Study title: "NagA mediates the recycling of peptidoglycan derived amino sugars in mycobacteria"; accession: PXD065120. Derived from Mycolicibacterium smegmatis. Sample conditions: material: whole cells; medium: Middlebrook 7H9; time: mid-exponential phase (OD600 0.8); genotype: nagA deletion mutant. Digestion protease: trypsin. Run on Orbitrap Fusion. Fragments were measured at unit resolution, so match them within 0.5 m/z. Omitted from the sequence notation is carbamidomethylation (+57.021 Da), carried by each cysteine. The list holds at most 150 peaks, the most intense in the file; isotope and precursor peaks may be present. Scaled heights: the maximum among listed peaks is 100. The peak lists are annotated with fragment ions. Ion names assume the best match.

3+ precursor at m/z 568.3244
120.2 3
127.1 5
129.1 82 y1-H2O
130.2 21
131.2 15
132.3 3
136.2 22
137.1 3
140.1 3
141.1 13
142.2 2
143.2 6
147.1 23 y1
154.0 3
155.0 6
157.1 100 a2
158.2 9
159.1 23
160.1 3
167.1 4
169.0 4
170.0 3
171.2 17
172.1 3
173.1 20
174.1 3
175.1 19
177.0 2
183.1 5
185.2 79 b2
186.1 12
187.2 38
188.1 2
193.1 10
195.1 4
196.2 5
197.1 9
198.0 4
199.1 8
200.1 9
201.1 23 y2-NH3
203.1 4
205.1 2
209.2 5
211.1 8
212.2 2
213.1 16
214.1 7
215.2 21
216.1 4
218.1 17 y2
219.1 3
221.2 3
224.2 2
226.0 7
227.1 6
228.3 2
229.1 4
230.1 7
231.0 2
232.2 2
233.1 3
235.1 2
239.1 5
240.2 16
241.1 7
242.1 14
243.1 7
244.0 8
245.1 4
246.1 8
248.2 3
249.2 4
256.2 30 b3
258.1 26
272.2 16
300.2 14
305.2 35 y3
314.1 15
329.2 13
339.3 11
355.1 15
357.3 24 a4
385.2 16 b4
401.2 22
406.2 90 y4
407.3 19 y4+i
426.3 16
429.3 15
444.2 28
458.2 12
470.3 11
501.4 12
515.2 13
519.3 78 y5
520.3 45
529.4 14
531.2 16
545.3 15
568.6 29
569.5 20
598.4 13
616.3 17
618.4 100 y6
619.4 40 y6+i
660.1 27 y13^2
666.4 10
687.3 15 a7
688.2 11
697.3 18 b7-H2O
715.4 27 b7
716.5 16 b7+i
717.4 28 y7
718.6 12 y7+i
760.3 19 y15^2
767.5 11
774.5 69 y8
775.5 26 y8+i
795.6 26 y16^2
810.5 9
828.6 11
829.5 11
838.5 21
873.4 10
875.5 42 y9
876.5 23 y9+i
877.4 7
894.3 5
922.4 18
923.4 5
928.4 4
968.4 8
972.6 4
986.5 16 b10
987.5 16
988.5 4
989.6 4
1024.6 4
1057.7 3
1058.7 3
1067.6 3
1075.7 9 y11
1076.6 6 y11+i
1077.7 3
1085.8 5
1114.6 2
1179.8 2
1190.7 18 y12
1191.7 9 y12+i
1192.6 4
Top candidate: LAAEKDSITGVVITSAK
ID confidence: 0.99
Theoretical neutral mass: 1701.9513 Da
Backbone bonds with an ion: 16 of 16
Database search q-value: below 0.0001
Protein match: 3-hydroxyacyl-CoA dehydrogenase (MSMEG_5720, A0R465)
Residues: 45-61
Protein's organism: Mycolicibacterium smegmatis